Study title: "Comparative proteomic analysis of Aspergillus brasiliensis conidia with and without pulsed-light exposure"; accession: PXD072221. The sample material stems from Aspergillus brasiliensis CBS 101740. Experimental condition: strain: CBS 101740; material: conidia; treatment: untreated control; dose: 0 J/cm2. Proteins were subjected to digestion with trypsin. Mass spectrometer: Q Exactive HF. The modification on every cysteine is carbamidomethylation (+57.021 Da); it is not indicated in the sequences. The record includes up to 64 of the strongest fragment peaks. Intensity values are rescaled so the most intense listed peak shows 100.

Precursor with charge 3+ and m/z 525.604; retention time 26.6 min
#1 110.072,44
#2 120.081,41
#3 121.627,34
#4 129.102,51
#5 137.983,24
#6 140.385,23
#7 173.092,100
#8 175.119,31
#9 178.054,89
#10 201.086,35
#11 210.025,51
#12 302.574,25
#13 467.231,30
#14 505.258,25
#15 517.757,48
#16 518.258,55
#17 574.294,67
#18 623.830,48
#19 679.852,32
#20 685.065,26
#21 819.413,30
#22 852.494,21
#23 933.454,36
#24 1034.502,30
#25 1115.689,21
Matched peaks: [(175.12, "y(1)"), (505.26, "y(4)"), (819.41, "y(7)"), (933.45, "y(8)"), (467.23, "y(8)++"), (1034.50, "y(9)"), (517.76, "y(9)++"), (574.29, "y(10)++"), (623.83, "y(11)++"), (201.09, "b(2)"), (173.09, "a(2)"), (518.26, "y(9)++ M+1")]
Leading candidate: AEQVLTNADKLGCR [confident, 99%]
Mods: only the fixed ones
Chemical formula: C64H111N21O23S
Bond coverage: 8 of 13
Protein's organism: Aspergillus brasiliensis
Observed mass: 1573.790 Da
Order taken from the database: A1-E2, A8-K10, L11-C13